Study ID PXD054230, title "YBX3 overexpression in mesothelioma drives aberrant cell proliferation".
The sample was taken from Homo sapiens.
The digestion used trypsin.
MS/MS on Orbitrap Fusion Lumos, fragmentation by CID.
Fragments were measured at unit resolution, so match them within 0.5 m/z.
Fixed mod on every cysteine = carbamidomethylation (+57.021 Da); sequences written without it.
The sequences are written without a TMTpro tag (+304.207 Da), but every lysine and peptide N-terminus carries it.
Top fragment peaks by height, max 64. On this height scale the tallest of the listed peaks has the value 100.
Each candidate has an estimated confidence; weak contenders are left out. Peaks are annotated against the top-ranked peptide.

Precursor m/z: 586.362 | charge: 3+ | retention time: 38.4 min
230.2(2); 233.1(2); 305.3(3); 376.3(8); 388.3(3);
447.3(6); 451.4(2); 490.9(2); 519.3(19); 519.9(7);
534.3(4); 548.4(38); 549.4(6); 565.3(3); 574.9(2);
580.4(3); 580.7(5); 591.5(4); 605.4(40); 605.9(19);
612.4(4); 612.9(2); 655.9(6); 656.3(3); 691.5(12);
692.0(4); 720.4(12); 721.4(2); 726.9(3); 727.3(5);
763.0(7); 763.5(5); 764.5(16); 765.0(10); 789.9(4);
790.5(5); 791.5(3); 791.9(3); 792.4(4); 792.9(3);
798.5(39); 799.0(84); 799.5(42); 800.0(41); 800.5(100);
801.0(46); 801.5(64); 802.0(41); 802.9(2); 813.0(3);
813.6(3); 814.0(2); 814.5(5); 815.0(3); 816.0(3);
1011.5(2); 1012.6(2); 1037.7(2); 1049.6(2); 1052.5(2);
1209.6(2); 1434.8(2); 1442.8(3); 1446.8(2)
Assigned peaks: b1 at 376.3; b2 at 447.3; y1 at 451.4; y3^2 at 490.9; y4^2 at 519.3; b3 at 534.3; y2 at 548.4; y2 M+1 at 549.4; b4 at 591.5; b7^2 at 605.4; y6^2 at 612.4; y7^2 at 655.9; y8^2 at 691.5; b5 at 720.4; b5 M+1 at 721.4; y4 at 1037.7; b7 at 1209.6
Peptide candidates:
- AASGEGKPK, 99%
Chemical formula: C59[13C]21H136N14[15N]6O22
Monoisotopic mass: 1756.0665 Da
Explained intensity: 21%
Cleavages seen: 8 of 8
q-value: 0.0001
Protein match: Histone H1.3 (H1-3, P16402)
Residues: 112-120
Taxon: Homo sapiens
Order not shown by the fragments: none